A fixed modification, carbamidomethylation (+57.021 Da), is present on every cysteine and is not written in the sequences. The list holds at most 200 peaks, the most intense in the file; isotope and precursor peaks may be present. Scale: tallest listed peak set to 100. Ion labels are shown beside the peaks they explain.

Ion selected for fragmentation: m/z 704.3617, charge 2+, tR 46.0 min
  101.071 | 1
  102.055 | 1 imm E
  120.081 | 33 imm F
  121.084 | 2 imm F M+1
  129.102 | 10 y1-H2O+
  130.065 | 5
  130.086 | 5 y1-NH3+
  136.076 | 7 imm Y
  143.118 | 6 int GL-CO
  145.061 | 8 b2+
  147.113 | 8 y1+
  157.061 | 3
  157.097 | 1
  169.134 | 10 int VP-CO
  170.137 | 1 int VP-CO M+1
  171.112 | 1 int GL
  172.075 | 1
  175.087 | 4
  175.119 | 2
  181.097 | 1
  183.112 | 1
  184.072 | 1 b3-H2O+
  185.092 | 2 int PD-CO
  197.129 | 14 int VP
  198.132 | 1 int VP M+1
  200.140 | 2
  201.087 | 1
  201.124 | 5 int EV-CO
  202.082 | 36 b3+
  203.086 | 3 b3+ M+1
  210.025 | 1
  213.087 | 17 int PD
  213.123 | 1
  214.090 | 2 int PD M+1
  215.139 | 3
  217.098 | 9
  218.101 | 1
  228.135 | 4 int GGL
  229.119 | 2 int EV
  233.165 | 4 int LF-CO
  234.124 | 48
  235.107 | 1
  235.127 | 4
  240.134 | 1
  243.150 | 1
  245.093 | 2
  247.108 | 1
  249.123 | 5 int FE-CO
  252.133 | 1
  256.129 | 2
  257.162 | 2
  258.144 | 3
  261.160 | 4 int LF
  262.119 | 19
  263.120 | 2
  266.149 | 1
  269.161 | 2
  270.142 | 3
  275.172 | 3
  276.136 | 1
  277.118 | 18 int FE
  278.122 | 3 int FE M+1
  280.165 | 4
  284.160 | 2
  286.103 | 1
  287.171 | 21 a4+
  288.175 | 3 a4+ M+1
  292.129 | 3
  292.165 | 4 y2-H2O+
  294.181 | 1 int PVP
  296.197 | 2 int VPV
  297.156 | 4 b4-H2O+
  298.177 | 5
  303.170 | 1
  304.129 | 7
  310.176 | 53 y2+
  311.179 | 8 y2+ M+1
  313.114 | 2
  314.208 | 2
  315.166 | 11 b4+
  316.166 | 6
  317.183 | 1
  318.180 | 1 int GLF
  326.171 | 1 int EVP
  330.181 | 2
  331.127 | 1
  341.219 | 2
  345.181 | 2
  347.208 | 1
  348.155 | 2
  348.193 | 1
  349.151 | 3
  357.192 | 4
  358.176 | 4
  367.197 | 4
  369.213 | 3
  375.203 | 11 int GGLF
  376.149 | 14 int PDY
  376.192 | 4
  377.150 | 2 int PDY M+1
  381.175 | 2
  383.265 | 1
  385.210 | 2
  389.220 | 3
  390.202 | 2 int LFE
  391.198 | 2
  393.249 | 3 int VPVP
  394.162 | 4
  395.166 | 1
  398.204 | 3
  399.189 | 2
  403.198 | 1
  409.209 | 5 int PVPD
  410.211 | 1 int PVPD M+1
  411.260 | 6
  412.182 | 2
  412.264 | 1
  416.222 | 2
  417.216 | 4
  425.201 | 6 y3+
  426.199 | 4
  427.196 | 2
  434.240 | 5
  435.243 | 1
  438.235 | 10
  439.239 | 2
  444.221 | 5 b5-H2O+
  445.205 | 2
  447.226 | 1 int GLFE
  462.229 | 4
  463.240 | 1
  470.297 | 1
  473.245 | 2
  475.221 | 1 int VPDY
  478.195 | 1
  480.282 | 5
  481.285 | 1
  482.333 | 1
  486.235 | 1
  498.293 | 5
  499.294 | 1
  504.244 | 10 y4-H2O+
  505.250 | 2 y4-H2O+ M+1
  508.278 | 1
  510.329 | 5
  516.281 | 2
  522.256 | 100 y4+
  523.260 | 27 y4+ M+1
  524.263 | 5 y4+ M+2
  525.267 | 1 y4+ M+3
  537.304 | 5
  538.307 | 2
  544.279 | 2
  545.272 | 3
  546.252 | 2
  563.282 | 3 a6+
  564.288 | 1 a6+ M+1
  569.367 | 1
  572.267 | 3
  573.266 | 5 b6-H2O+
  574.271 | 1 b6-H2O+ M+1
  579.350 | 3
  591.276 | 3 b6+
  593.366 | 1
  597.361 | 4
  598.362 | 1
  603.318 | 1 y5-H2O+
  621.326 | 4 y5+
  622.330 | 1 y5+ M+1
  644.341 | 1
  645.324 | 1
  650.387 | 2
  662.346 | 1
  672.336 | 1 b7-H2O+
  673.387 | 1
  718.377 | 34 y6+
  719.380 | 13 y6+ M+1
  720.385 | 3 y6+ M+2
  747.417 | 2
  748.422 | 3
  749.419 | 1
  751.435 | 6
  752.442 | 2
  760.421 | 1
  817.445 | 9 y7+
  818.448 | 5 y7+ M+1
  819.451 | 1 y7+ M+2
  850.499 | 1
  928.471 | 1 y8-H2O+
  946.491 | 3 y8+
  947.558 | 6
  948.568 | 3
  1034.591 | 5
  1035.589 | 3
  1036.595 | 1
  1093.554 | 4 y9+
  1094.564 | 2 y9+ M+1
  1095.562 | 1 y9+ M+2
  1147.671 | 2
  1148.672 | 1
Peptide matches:
  SGGLFEVPVPDYK - high
Modified residues: none; Elemental formula: C66H98N14O20; Monoisotopic mass: 1406.7082 Da; Mass error: +0.5 ppm; Bond coverage: 11 of 12; Protein match: Dynein axonemal heavy chain 17 (DNAH17, Q9UFH2); Neutral mass: 1406.709 Da; Order not shown by the fragments: S1-G2

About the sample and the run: Taxon: Homo sapiens. The digest was prepared with trypsin. Peptides were fragmented with HCD.